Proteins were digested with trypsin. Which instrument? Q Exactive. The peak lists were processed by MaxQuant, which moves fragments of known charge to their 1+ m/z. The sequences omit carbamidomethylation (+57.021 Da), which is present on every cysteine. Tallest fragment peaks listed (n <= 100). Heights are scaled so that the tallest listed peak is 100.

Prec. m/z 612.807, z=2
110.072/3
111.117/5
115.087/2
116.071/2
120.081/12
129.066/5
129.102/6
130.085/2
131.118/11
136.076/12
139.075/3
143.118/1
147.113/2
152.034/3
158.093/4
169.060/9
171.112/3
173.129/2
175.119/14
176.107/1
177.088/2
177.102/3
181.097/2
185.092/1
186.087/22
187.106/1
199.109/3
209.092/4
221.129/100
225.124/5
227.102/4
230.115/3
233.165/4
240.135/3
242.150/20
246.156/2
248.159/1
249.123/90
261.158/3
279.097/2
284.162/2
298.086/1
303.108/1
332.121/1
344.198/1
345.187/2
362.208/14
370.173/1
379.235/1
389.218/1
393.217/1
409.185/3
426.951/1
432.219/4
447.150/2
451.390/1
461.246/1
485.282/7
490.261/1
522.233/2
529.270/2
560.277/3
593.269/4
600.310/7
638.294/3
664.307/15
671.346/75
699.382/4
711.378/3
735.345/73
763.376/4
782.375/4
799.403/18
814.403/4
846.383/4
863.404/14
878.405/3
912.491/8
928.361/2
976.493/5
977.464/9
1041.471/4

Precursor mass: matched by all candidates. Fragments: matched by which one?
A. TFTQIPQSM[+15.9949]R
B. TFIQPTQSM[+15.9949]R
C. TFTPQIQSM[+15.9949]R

B

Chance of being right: 99%
What each peak is: y1 175.119 | y3 409.185 | y5 638.294 | y6 735.345 | y7 863.404 | y8 976.493 | b2 249.123 | b3 362.208 | b4 490.261 | y1-NH3 158.093 | y3-CH4SO 345.187 | y7-NH3 846.383 | y8-CH4SO 912.491 | b3-H2O 344.198 | b6-NH3 671.346 | b7-NH3 799.403 | a2 221.129 | internal PT-CO 171.112 | internal PT-H2O 181.097 | internal PT 199.109 | internal TQ 230.115 | internal FI-CO 233.165 | internal IQ 242.150 | internal FI 261.158 | internal FIQ 389.218 | imm(F) 120.081